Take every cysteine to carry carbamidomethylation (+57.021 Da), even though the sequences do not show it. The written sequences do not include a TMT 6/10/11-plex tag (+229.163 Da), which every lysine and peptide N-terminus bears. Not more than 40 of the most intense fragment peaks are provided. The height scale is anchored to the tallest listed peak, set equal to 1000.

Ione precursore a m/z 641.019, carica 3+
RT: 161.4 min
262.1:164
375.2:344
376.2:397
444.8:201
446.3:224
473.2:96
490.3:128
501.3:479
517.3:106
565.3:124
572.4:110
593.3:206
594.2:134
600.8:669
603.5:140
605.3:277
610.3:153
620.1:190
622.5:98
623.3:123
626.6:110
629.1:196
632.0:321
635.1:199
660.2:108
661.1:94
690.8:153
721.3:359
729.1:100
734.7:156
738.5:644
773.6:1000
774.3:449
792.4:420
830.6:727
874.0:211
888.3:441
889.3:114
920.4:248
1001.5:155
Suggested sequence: DFLPADIQAQFAISR - 99%
Calculated mass: 1920.0308 Da; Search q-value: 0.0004; Organism: Homo sapiens; Measured neutral mass: 1920.035 Da
Ions assigned:
262.1: y2
375.2: y3
446.3: y4
593.3: y5
721.3: y6
792.4: y7
920.4: y8
517.3: y9++
610.3: y11++
605.3: b3
888.3: b6
1001.5: b7
501.3: b7++
565.3: b8++
600.8: b9++
738.5: b11++
774.3: b12++
830.6: b13++
874.0: b14++
635.1: parent-H2O+++
889.3: b6 13C

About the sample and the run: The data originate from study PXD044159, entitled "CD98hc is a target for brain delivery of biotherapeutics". The sample under study is from Homo sapiens. The study engineers an Fc-based transport vehicle binding CD98hc (SLC3A2) to carry antibodies across the blood-brain barrier, and characterises its kinetics and biodistribution in knock-in mice and cynomolgus monkeys. These runs are TMT-multiplexed proteomics of isolated brain vessels (capillaries), likely used to profile membrane transporter targets such as CD98hc at the blood-brain barrier. The runs are two TMT sets, each split into 8 high-pH fractions. The peptides come from proteins digested with trypsin. Acquisition details: instrument Orbitrap Fusion, fragmentation CID. Fragment m/z values are accurate only to about 0.5.